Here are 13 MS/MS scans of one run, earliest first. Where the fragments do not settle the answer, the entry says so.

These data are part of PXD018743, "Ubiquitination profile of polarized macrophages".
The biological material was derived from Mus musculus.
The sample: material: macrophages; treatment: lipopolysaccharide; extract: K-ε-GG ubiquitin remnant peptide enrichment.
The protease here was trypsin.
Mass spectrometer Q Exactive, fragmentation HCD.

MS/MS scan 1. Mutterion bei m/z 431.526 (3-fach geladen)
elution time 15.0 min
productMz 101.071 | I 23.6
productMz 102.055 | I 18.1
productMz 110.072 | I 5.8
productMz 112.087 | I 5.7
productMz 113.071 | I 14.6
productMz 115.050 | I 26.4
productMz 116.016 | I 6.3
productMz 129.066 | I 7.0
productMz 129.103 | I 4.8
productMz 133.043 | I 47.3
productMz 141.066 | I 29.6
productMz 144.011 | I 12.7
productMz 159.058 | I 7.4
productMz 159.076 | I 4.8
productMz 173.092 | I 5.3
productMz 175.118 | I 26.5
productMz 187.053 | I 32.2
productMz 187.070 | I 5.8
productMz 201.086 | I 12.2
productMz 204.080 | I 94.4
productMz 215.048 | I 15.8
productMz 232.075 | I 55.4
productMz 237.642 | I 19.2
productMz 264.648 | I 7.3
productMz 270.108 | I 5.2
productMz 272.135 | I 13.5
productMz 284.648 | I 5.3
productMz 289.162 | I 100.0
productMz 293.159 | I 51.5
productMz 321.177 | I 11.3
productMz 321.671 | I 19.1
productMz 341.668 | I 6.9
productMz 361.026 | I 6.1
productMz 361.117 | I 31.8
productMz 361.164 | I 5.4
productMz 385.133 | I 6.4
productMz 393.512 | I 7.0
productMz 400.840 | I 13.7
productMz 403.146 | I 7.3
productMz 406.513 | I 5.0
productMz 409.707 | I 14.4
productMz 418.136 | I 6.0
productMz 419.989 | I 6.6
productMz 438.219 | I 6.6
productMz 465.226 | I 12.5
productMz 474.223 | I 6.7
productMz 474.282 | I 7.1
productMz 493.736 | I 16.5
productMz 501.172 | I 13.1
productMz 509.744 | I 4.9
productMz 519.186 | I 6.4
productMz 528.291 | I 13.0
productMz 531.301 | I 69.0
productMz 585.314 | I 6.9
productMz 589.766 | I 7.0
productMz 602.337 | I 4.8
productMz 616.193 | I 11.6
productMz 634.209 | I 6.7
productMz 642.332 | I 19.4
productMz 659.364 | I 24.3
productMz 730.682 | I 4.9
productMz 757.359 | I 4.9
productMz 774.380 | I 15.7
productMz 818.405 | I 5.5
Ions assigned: 175.118 [y1] | 289.162 [y2] | 531.301 [y3] | 659.364 [y4] | 774.380 [y5] | 438.219 [y6²⁺] | 232.075 [b2] | 361.117 [b3] | 418.136 [b4] | 519.186 [b5] | 634.209 [b6] | 272.135 [y2-NH3] | 642.332 [y4-NH3] | 321.671 [y4-NH3²⁺] | 757.359 [y5-NH3] | 501.172 [b5-H2O] | 133.043 [a1] | 204.080 [a2] | 141.066 [internal GT-H2O] | 159.076 [internal GT] | 173.092 [internal AE-CO] | 187.070 [internal EG] | 201.086 [internal AE] | 403.146 [internal EGTD] | 101.071 [immonium Q] | 102.055 [immonium E] | 112.087 [immonium R-NH3]
Rank 1: C[+57.0215]AEGTDQK[+114.0429]NR
Probability correct: 99%
Cleavages seen: 8 of 9; Protein: ArhGAP9 (Arhgap9, Q1HDU4)

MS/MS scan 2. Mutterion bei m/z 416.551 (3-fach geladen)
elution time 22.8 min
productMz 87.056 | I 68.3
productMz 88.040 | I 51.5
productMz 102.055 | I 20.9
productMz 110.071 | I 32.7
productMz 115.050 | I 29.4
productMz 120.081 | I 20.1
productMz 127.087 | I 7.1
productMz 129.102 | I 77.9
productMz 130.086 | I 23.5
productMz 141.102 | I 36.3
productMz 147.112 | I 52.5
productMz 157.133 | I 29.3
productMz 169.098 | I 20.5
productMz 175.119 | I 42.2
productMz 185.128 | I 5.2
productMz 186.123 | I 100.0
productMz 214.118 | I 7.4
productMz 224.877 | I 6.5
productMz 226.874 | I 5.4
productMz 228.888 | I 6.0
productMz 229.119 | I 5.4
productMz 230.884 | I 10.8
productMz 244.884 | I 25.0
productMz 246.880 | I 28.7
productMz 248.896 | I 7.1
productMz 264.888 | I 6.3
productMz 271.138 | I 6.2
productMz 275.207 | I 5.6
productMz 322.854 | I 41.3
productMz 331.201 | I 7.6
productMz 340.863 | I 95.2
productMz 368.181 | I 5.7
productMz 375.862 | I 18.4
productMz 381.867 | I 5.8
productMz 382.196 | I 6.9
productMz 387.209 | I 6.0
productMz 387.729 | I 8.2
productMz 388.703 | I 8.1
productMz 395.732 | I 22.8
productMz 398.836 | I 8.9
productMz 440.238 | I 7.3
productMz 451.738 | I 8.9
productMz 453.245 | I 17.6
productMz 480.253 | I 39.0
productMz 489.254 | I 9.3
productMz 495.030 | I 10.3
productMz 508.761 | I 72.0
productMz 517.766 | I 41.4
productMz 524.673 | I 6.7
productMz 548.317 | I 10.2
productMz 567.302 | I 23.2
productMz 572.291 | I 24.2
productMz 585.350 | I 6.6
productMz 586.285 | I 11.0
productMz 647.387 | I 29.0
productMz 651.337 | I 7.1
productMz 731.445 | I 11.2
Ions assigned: 147.112 [y1] | 275.207 [y2] | 548.317 [y4] | 395.732 [y5²⁺] | 453.245 [y6²⁺] | 517.766 [y7²⁺] | 567.302 [y8²⁺] | 214.118 [b2] | 129.102 [y1-H2O] | 130.086 [y1-NH3] | 508.761 [y7-H2O²⁺] | 87.056 [a1] | 186.123 [a2] | 586.285 [internal VEDK[+114.0429]] | 88.040 [immonium D] | 102.055 [immonium E]
Rank 1: NVEDK[+114.0429]SWKK
Probability correct: 99%
Cleavages seen: 7 of 8; Protein: C3H1-type domain-containing protein (Zc3h7a, Q3UBH9)

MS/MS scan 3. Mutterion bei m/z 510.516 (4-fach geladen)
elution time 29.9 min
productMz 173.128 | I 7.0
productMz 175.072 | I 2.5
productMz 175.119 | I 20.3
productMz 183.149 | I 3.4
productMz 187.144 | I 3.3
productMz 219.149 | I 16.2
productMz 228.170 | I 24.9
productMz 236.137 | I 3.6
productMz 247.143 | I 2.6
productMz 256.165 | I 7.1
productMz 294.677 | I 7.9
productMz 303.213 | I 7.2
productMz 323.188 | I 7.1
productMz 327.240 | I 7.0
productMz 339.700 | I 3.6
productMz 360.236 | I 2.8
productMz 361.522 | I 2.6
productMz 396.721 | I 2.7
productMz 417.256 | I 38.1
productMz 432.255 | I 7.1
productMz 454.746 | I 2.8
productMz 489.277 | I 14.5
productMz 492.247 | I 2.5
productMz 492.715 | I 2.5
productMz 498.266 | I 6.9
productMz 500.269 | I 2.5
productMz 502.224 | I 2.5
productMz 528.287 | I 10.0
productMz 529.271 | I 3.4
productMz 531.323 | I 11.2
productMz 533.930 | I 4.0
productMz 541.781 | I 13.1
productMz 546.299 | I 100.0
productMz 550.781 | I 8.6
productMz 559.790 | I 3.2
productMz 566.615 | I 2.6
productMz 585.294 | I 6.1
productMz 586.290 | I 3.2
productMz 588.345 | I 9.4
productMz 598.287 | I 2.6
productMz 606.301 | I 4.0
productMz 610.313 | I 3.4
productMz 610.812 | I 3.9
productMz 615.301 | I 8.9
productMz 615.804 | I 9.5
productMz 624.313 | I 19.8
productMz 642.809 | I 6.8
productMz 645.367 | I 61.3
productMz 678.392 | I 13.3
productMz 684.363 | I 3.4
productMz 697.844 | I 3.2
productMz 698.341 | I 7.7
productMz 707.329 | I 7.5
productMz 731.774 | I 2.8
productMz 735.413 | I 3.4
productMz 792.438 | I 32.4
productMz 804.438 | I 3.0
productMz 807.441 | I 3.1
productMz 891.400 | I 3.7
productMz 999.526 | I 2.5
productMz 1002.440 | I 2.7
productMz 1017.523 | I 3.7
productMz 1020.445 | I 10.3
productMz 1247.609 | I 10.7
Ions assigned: 175.119 [y1] | 303.213 [y2] | 432.255 [y3] | 531.323 [y4] | 678.392 [y5] | 339.700 [y5²⁺] | 807.441 [y6] | 454.746 [y7²⁺] | 498.266 [y8²⁺] | 541.781 [y9²⁺] | 361.522 [y9³⁺] | 585.294 [y10²⁺] | 642.809 [y11²⁺] | 707.329 [y12²⁺] | 228.170 [b2] | 327.240 [b3]
Rank 1: VKVGK[+114.0429]EDSSSTEFVEKR
Probability correct: 70%
Competing matches: VKVGKEDSSSTEFVEK[+114.0429]R, probability 25%
Protein: Sorting nexin-2 (Snx2, Q9CWK8)

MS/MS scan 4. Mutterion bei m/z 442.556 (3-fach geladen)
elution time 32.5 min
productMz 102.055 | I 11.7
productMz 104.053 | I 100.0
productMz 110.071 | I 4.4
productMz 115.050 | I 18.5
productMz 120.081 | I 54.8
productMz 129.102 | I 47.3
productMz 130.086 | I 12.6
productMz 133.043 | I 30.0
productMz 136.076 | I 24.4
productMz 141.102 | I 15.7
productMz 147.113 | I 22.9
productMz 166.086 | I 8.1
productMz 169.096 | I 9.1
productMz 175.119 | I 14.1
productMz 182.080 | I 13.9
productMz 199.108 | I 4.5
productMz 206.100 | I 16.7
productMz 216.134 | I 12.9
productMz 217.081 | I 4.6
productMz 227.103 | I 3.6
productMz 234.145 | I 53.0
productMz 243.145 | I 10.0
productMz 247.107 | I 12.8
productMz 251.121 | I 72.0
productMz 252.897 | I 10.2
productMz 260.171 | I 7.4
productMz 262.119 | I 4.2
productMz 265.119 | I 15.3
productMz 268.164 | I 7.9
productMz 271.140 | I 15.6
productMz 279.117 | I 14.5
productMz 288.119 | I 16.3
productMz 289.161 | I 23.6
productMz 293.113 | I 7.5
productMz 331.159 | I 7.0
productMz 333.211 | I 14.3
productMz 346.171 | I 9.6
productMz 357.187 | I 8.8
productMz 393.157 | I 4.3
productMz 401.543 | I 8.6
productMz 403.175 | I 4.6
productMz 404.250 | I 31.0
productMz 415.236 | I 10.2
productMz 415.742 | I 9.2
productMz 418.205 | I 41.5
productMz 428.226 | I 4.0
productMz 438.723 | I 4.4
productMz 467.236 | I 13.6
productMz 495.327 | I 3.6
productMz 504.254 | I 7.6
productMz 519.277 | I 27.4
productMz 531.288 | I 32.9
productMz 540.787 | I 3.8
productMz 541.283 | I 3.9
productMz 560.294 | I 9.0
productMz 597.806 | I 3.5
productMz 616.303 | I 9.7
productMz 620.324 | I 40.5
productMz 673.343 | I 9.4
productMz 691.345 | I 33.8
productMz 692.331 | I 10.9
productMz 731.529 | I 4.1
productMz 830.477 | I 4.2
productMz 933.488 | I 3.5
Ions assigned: 147.113 [y1] | 234.145 [y2] | 333.211 [y3] | 404.250 [y4] | 519.277 [y5] | 620.324 [y6] | 933.488 [y8] | 597.806 [y10²⁺] | 279.117 [b2] | 393.157 [b3] | 129.102 [y1-H2O] | 130.086 [y1-NH3] | 216.134 [y2-H2O] | 673.343 [y7-H2O] | 251.121 [a2] | 217.081 [internal TD] | 262.119 [internal FN] | 288.119 [internal ATD] | 357.187 [internal NK[+114.0429]] | 428.226 [internal NK[+114.0429]A] | 504.254 [internal FNK[+114.0429]] | 104.053 [immonium M] | 120.081 [immonium F]
Rank 1: MFNK[+114.0429]ATDAVSK
Probability correct: 99%
Cleavages seen: 9 of 10; Protein: Sorting nexin-1 (Snx1, Q9WV80)

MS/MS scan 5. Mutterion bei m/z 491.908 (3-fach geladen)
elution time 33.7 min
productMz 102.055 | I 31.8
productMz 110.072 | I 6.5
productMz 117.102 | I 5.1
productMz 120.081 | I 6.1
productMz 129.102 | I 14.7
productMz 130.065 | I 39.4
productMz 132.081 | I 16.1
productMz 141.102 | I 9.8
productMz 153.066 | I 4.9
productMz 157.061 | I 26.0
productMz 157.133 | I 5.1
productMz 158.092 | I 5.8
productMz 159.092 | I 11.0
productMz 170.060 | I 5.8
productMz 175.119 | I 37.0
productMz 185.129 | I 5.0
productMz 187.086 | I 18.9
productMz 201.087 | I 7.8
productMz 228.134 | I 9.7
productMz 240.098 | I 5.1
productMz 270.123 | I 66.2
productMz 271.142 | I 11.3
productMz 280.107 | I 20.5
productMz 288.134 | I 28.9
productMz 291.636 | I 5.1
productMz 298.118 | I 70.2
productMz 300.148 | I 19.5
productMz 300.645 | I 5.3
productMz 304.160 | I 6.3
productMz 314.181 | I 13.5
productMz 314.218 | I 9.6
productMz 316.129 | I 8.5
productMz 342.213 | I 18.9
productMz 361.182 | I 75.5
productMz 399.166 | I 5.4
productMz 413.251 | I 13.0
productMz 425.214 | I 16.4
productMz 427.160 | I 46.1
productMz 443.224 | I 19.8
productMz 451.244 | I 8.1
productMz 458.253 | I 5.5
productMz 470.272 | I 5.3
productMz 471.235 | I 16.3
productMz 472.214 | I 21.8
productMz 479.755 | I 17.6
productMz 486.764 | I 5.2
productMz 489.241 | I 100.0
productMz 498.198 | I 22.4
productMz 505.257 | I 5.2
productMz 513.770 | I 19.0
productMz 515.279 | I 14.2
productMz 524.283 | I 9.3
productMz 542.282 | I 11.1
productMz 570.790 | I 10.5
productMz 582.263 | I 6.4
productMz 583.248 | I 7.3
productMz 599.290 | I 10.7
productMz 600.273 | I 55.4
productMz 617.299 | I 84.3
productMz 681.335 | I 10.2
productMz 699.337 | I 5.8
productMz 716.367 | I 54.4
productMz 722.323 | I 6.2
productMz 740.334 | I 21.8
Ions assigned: 175.119 [y1] | 304.160 [y2] | 361.182 [y3] | 489.241 [y4] | 617.299 [y5] | 716.367 [y6] | 479.755 [y7²⁺] | 515.279 [y8²⁺] | 316.129 [b2] | 158.092 [y1-NH3] | 471.235 [y4-H2O] | 472.214 [y4-NH3] | 599.290 [y5-H2O] | 600.273 [y5-NH3] | 300.148 [y5-H2O²⁺] | 699.337 [y6-NH3] | 570.790 [y9-H2O²⁺] | 298.118 [b2-H2O] | 427.160 [b3-H2O] | 498.198 [b4-H2O] | 740.334 [b5-H2O] | 102.055 [a1] | 288.134 [a2] | 201.087 [internal EA] | 228.134 [internal VQ] | 314.181 [internal AK[+114.0429]] | 314.218 [internal K[+114.0429]V-CO] | 342.213 [internal K[+114.0429]V] | 413.251 [internal AK[+114.0429]V] | 425.214 [internal EAK[+114.0429]-H2O] | 443.224 [internal EAK[+114.0429]] | 470.272 [internal K[+114.0429]VQ] | 159.092 [immonium W]
Rank 1: EWEAK[+114.0429]VQQGER
Probability correct: 99%
Cleavages seen: 9 of 10; Protein: Sorting nexin-2 (Snx2, Q9CWK8)

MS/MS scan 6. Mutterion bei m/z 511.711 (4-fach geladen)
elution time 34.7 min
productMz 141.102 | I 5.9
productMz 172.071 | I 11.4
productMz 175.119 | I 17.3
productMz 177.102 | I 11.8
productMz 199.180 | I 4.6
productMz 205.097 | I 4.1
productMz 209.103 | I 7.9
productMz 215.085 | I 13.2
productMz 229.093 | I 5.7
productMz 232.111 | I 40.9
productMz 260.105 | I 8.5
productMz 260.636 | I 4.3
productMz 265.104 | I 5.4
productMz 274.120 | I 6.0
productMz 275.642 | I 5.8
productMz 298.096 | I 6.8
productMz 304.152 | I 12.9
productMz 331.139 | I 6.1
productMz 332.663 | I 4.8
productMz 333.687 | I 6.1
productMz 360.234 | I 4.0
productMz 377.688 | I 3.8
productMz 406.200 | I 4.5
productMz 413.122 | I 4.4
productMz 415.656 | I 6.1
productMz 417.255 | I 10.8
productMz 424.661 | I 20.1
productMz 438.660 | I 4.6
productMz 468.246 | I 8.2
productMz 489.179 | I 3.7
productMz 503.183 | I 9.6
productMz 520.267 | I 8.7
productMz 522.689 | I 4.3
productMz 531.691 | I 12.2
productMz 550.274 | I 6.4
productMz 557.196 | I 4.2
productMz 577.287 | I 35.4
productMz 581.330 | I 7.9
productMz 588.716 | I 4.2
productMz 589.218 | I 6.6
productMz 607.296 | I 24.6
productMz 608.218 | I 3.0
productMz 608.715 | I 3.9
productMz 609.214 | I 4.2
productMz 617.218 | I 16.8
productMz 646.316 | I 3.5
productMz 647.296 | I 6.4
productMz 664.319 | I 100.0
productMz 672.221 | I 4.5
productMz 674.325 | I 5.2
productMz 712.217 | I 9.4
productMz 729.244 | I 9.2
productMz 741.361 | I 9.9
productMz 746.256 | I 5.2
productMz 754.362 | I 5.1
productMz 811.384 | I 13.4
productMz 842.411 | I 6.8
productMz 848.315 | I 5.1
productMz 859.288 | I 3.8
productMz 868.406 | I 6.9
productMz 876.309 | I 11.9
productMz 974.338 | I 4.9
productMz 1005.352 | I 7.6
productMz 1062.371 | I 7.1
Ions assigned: 175.119 [y1] | 417.255 [y2] | 577.287 [y3] | 664.319 [y4] | 332.663 [y4²⁺] | 811.384 [y5] | 406.200 [y5²⁺] | 868.406 [y6] | 260.105 [b2] | 557.196 [b4] | 672.221 [b5] | 729.244 [b6] | 876.309 [b7] | 438.660 [b7²⁺] | 1005.352 [b8] | 503.183 [b8²⁺] | 1062.371 [b9] | 531.691 [b9²⁺] | 588.716 [b10²⁺] | 617.218 [b11²⁺] | 646.316 [y4-H2O] | 647.296 [y4-NH3] | 522.689 [b9-H2O²⁺] | 608.218 [b11-H2O²⁺] | 608.715 [b11-NH3²⁺] | 232.111 [a2] | 848.315 [a7] | 172.071 [internal GN] | 177.102 [internal GF-CO] | 205.097 [internal GF] | 229.093 [internal GNG] | 298.096 [internal C[+57.0215]H] | 413.122 [internal C[+57.0215]HD] | 609.214 [b11-NH3²⁺ isotope]
Rank 1: C[+57.0215]VC[+57.0215]HDGFEGNGFSC[+57.0215]K[+114.0429]R
Probability correct: 99%
Cleavages seen: 13 of 15; Protein: Stabilin-1 (Stab1, Q8R4Y4)

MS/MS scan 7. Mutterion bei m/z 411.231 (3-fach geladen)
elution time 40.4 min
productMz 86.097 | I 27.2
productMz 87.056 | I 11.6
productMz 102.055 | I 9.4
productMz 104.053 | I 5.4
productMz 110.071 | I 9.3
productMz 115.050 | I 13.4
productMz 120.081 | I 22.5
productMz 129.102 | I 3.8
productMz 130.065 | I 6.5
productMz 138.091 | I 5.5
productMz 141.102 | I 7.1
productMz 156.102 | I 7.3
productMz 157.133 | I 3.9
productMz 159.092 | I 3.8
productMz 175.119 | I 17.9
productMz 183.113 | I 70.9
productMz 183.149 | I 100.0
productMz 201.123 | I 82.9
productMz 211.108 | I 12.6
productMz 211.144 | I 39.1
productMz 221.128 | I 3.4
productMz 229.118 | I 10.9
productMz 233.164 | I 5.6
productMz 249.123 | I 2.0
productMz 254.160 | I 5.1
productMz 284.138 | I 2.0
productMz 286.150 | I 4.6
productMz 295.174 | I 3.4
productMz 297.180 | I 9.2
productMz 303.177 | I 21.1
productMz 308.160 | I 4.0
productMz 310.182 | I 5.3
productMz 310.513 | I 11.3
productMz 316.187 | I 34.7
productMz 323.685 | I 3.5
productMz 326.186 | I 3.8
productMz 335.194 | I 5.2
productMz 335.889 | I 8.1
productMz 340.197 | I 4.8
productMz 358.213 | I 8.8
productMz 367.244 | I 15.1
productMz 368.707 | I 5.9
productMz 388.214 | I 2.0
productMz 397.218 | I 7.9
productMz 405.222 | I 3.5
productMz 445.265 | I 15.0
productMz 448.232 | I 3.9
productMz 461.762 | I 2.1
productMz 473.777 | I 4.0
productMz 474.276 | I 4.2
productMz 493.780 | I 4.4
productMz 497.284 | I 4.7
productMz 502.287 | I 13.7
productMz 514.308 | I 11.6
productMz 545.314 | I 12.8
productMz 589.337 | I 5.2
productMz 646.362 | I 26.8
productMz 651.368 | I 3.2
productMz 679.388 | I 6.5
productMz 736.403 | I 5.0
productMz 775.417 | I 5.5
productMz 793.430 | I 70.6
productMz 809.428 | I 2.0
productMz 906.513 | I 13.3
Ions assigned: 175.119 [y1] | 303.177 [y2] | 545.314 [y3] | 646.362 [y4] | 323.685 [y4²⁺] | 793.430 [y5] | 397.218 [y5²⁺] | 906.513 [y6] | 502.287 [y7²⁺] | 335.194 [y7³⁺] | 229.118 [b2] | 286.150 [y2-NH3] | 775.417 [y5-H2O] | 388.214 [y5-H2O²⁺] | 211.108 [b2-H2O] | 308.160 [b3-H2O] | 102.055 [a1] | 201.123 [a2] | 405.222 [parent-H2O³⁺] | 183.149 [internal PI-CO] | 211.144 [internal PI] | 221.128 [internal FT-CO] | 249.123 [internal FT] | 358.213 [internal PIF] | 86.097 [immonium L/I] | 120.081 [immonium F]
Rank 1: EVPIFTK[+114.0429]QR
Probability correct: 99%
Cleavages seen: 7 of 8; Protein: Vacuolar protein sorting-associated protein 18 homolog (Vps18, Q8R307)

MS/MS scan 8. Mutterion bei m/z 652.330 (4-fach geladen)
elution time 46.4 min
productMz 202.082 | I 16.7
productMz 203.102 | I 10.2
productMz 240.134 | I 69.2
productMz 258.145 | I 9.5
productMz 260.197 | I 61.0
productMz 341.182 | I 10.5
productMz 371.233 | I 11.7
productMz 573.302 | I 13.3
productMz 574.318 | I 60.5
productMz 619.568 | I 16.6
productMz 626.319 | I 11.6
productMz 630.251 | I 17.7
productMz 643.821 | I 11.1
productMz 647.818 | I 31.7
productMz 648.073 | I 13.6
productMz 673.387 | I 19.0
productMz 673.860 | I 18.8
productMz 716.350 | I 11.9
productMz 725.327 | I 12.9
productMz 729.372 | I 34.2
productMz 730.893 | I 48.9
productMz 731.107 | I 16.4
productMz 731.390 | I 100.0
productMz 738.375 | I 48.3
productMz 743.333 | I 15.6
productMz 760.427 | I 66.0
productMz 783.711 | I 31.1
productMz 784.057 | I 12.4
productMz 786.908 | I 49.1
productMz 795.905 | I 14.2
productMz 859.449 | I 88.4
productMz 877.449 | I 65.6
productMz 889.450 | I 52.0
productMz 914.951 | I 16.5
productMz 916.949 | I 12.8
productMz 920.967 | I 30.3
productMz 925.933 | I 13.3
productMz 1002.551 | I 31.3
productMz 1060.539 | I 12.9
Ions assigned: 260.197 [y2] | 574.318 [y5] | 673.387 [y6] | 760.427 [y7] | 889.450 [y8] | 1002.551 [y9] | 673.860 [y12²⁺] | 738.375 [y13²⁺] | 859.449 [y14²⁺] | 573.302 [y14³⁺] | 783.711 [y19³⁺] | 258.145 [b2] | 716.350 [b17³⁺] | 371.233 [y3-H2O] | 729.372 [y13-H2O²⁺] | 240.134 [b2-H2O] | 341.182 [b3-H2O] | 630.251 [b5-H2O] | 743.333 [b6-H2O] | 914.951 [b14-H2O²⁺] | 647.818 [parent-H2O⁴⁺] | 648.073 [parent-NH3⁴⁺]
Rank 1: EKTEC[+57.0215]LQK[+114.0429]ESEKLESVNAELK
Probability correct: 98%
Cleavages seen: 11 of 20; Protein: Cyclic AMP-dependent transcription factor ATF-3 (Atf3, Q60765)

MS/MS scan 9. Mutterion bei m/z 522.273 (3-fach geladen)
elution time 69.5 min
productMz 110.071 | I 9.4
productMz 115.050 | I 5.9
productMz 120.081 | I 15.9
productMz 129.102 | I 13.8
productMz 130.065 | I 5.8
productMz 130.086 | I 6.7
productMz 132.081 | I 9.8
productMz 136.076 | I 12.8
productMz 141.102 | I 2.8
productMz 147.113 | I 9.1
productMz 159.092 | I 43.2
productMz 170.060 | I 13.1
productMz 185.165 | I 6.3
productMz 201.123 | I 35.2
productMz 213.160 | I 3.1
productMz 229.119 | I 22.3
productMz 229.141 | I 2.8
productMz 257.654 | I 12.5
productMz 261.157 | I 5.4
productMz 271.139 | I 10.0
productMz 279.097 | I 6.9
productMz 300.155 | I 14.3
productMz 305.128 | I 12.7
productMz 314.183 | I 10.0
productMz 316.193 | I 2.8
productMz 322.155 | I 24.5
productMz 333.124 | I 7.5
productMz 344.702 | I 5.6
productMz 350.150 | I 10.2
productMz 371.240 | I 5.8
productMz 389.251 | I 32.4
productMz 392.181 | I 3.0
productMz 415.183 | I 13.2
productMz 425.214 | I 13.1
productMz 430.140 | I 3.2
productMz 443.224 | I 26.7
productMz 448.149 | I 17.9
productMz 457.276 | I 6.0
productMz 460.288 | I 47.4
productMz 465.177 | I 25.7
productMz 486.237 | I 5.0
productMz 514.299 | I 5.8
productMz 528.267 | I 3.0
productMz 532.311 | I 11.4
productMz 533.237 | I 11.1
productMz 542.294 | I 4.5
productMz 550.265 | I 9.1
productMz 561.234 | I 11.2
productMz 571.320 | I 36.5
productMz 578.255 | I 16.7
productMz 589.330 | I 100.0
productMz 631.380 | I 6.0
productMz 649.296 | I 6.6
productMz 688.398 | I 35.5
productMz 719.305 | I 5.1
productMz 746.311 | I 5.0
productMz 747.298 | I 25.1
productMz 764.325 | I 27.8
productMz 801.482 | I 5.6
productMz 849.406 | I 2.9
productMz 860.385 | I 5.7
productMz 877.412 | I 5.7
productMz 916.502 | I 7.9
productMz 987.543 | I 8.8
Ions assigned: 147.113 [y1] | 389.251 [y2] | 460.288 [y3] | 589.330 [y4] | 688.398 [y5] | 344.702 [y5²⁺] | 801.482 [y6] | 916.502 [y7] | 987.543 [y8] | 350.150 [b2] | 465.177 [b3] | 578.255 [b4] | 649.296 [b5] | 764.325 [b6] | 877.412 [b7] | 129.102 [y1-H2O] | 130.086 [y1-NH3] | 371.240 [y2-H2O] | 571.320 [y4-H2O] | 746.311 [b6-H2O] | 322.155 [a2] | 550.265 [a4] | 185.165 [internal LV-CO] | 201.123 [internal DI-CO] | 213.160 [internal LV] | 229.119 [internal DI] | 279.097 [internal YD] | 300.155 [internal DIA] | 314.183 [internal AK[+114.0429]] | 392.181 [internal YDI] | 415.183 [internal DIAD] | 425.214 [internal EAK[+114.0429]-H2O] | 443.224 [internal EAK[+114.0429]] | 542.294 [internal VEAK[+114.0429]] | 136.076 [immonium Y] | 159.092 [immonium W]
Rank 1: WYDIADLVEAK[+114.0429]K
Probability correct: 99%
Cleavages seen: 10 of 11; Protein: Katanin p60 ATPase-containing subunit A1 (Katna1, Q9WV86)

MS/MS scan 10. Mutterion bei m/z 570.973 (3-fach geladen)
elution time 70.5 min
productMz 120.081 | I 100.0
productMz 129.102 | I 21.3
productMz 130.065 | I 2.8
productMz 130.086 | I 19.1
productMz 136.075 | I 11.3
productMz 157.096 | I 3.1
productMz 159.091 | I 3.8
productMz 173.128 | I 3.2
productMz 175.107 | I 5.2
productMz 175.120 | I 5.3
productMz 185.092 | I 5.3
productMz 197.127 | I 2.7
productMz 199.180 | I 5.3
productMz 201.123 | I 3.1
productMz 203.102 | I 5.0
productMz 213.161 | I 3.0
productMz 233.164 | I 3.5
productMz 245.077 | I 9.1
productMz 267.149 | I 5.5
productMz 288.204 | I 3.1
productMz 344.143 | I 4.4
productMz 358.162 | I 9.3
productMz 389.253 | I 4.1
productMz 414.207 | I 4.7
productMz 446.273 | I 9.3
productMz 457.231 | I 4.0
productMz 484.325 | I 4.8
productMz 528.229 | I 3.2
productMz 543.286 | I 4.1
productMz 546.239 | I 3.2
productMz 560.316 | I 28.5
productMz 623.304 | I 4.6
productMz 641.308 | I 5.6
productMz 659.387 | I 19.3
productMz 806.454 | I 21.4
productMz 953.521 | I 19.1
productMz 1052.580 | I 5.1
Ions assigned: 389.253 [y2] | 446.273 [y3] | 560.316 [y4] | 659.387 [y5] | 806.454 [y6] | 953.521 [y7] | 1052.580 [y8] | 203.102 [b2] | 546.239 [b5] | 129.102 [y1-H2O] | 130.086 [y1-NH3] | 543.286 [y4-NH3] | 185.092 [b2-H2O] | 528.229 [b5-H2O] | 641.308 [b6-H2O] | 175.107 [a2] | 173.128 [internal TV-CO] | 201.123 [internal TV] | 213.161 [internal LV] | 245.077 [internal DE] | 344.143 [internal VDE] | 358.162 [internal DEL] | 414.207 [internal NGK[+114.0429]] | 457.231 [internal VDEL] | 120.081 [immonium F]
Rank 1: TTVDELVFFVNGK[+114.0429]K
Probability correct: 99%
Cleavages seen: 9 of 13; Protein: Xanthine dehydrogenase/oxidase (Xdh, Q00519)

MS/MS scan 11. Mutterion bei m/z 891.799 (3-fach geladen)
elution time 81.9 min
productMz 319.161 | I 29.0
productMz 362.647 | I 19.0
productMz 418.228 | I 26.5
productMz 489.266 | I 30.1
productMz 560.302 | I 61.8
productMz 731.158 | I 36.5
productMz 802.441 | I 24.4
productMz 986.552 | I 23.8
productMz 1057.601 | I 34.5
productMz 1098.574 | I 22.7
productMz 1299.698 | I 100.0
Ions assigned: 319.161 [y3] | 418.228 [y4] | 489.266 [y5] | 560.302 [y6] | 802.441 [y7] | 986.552 [y9] | 1057.601 [y10] | 1299.698 [y12]
Rank 1: GTVGFSGAELENLVNQAALK[+114.0429]AAVDGK
Probability correct: 90%
Cleavages seen: 8 of 25; Protein: ATP-dependent zinc metalloprotease YME1L1 (Yme1l1, O88967)

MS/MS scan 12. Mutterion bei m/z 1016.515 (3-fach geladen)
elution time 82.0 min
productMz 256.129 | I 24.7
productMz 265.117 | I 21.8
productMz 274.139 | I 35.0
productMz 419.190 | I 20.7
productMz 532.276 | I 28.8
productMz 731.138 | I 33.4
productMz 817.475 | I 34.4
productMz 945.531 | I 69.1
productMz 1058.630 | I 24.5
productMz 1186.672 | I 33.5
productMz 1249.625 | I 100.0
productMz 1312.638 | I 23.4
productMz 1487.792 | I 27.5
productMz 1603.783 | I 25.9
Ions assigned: 817.475 [y7] | 945.531 [y8] | 1058.630 [y9] | 1186.672 [y10] | 1487.792 [y12] | 1249.625 [y20²⁺] | 274.139 [b3] | 256.129 [b3-H2O] | 419.190 [b4-H2O] | 532.276 [b5-H2O] | 265.117 [internal TY]
Rank 1: TATYLPEVAK[+114.0429]EQDWDQIQTIDSLLR
Probability correct: 90%
Cleavages seen: 7 of 24; Protein: AMMECR1-like protein (Ammecr1l, Q8JZZ6)

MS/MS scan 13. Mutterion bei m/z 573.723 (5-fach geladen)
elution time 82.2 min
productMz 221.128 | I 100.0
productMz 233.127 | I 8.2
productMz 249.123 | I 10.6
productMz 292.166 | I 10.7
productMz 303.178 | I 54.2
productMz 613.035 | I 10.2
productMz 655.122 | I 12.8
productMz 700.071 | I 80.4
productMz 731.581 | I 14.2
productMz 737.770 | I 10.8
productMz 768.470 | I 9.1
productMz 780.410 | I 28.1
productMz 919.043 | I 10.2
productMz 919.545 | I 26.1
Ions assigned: 303.178 [y2] | 780.410 [y6] | 768.470 [y12²⁺] | 919.043 [y15²⁺] | 613.035 [y15³⁺] | 249.123 [b2] | 221.128 [a2] | 292.166 [internal YK]
Rank 1: TFDYKIPYTTVLRLFLLPHKDQR
Probability correct: 60%
Competing matches: anything else, probability 40%